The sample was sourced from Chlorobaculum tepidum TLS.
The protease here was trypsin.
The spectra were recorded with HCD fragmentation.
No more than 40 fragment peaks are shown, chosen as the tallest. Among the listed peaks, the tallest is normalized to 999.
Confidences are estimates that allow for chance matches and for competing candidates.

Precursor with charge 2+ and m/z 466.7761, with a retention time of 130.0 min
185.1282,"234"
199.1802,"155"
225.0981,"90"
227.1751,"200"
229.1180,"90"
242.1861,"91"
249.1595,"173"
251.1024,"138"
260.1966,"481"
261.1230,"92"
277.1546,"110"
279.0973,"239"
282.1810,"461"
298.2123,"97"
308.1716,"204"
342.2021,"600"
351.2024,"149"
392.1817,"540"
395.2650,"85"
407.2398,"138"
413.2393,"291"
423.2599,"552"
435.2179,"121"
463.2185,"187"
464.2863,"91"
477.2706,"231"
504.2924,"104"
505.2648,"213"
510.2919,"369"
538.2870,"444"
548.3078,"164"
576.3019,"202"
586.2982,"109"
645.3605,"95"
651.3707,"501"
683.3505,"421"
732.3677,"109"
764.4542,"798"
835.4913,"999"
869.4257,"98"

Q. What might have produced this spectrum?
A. {"PALLDYLK": "99%"}

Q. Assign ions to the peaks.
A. y(2) at 260.20, y(3) at 423.26, y(4) at 538.29, y(5) at 651.37, y(6) at 764.45, y(7) at 835.49, b(3) at 282.18, b(4) at 395.27, b(5) at 510.29, y(2)-H2O at 242.19, internal AL at 185.13, internal LL-CO at 199.18, internal LL at 227.18, internal LD at 229.12, internal YL-CO at 249.16, internal DY-CO at 251.10, internal YL at 277.15, internal DY at 279.10, internal ALL at 298.21, internal LLD at 342.20, internal LDY at 392.18, internal ALLD at 413.24, internal LLDY at 505.26

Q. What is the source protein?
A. Oxidoreductase, short-chain dehydrogenase/reductase family (CT1774, Q8KBL2), residues 287 to 294.

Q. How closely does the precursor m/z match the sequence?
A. Using the theoretical m/z of 466.7762, one obtains an error of -0.2 ppm.

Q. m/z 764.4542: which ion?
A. Peak m/z 764.4542 -> y(6): the last 6 residues (LLDYLK), charge 1+.

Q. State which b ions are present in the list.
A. b3, b4 and b5.